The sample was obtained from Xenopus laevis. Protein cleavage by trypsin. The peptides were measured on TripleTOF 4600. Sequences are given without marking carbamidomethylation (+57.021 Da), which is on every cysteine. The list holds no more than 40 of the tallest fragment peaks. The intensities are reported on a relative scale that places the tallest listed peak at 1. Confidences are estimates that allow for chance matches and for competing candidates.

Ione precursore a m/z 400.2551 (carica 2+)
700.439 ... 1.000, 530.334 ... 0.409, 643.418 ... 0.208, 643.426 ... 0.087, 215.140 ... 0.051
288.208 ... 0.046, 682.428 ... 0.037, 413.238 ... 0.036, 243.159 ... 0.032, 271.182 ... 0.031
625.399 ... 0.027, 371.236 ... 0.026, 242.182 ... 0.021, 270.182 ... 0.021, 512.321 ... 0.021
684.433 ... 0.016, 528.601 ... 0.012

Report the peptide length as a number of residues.
7 residues in total.

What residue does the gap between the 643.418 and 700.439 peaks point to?
Gap: 57.021 | Match: glycine (G) | Residue mass: 57.021

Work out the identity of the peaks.
y_2 at 288.208, y_4 at 530.334, y_5 at 643.418, y_6 at 700.439, b_3 at 270.182, b_6 at 625.399, y_2-NH3 at 271.182, y_4-H2O at 512.321, y_6-H2O at 682.428

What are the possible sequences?
VGIEIIR (confident, 99%)

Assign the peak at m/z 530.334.
The m/z 530.334 peak is y_4, meaning the last 4 residues (EIIR), charge 1+.

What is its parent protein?
60 kDa heat shock protein, mitochondrial (hspd1.S, Q6IP60), residues 463 to 469; number of other genes with the same peptide: 1.

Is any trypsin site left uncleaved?
None present.

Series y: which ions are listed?
y2, y4, y5 and y6.